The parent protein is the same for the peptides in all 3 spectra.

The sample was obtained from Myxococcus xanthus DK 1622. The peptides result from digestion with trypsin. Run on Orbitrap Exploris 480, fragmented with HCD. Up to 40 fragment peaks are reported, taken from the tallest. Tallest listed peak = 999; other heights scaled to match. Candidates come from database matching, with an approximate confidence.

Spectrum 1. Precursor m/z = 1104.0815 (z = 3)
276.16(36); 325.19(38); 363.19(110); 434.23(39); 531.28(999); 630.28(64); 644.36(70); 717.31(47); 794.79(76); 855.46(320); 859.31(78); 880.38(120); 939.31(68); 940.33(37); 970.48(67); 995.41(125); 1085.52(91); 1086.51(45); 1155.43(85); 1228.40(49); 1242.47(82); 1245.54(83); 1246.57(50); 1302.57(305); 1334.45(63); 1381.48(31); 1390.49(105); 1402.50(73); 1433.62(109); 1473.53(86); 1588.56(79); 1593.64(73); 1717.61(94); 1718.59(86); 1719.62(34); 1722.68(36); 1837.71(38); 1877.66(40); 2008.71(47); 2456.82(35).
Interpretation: AGTREDSYDC[Carbamidomethyl]SC[Carbamidomethyl]ADEC[Carbamidomethyl]MGC[Carbamidomethyl]DDPNLPASEK
Posterior probability: 99%
Identified fragments:
276.16: y2
325.19: internal-PNL
363.19: y3
434.23: y4
531.28: y5
630.28: b6
644.36: y6
717.31: b7
794.79: b14++
855.46: y8
859.31: b15++
880.38: b8
970.48: y9
995.41: b9
1085.52: y10
1155.43: b10
1228.40: b21++
1242.47: b11
1245.54: y11
1302.57: y12
1381.48: b24-H2O++
1390.49: b24++
1402.50: b12
1433.62: y13
1473.53: b13
1588.56: b14
1593.64: y14
1717.61: b15
1722.68: y15
1837.71: y16
1877.66: b16

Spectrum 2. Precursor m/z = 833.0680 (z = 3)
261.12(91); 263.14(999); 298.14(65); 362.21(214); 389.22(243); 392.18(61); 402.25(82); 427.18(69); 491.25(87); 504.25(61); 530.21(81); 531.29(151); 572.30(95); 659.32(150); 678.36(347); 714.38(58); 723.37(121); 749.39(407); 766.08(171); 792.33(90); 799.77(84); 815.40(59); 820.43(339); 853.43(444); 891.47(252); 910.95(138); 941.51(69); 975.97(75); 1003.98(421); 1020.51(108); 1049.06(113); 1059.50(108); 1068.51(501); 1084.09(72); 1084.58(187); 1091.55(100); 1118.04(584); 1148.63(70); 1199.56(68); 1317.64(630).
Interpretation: VYVEGEDPYKPEAEAAAFEQVR
Posterior probability: 99%
Identified fragments:
261.12: internal-PY
263.14: b2
298.14: internal-PEA
362.21: b3
389.22: internal-PYK
392.18: internal-YVE
402.25: y3
427.18: internal-PEAE
491.25: b4
504.25: internal-DPYK
531.29: y4
659.32: y12++
678.36: y5
723.37: y13++
749.39: y6
820.43: y7
853.43: y15++
891.47: y8
910.95: y16++
1003.98: y18++
1020.51: y9
1059.50: y19-H2O++
1068.51: y19++
1091.55: y10
1118.04: y20++
1199.56: y21++
1317.64: y12

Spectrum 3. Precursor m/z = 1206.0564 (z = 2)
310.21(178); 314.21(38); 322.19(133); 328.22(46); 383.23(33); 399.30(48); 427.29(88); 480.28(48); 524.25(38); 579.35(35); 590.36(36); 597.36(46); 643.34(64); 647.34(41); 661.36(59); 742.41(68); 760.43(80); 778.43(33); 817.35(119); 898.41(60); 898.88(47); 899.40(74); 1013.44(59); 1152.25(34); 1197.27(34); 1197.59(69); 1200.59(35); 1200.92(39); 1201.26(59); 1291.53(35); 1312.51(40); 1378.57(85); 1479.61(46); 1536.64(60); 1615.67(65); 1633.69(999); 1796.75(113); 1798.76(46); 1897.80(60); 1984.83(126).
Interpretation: LTLVSTYPGTSYDDTC[Carbamidomethyl]LSDFR
Posterior probability: 99%
Identified fragments:
310.21: b3-H2O
314.21: internal-TLV
322.19: y2
328.22: b3
399.30: a4
427.29: b4
524.25: y4
597.36: b6-H2O
760.43: b7-H2O
778.43: b7
817.35: y14++
898.41: y7
898.88: y15++
1013.44: y8
1291.53: y10
1378.57: y11
1479.61: y12
1536.64: y13
1615.67: y14-H2O
1633.69: y14
1796.75: y15
1897.80: y16
1984.83: y17

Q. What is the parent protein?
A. NAD glycohydrolase translocation F5/8 type C domain-containing protein (MXAN_2312, Q1D9Z1).

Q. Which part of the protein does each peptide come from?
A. LTLVSTYPGTSYDDTCLSDFR (157-177), VYVEGEDPYKPEAEAAAFEQVR (178-199), AGTREDSYDCSCADECMGCDDPNLPASEK (371-399).

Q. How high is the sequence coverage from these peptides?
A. Covered: 72 of 508 residues = 14%.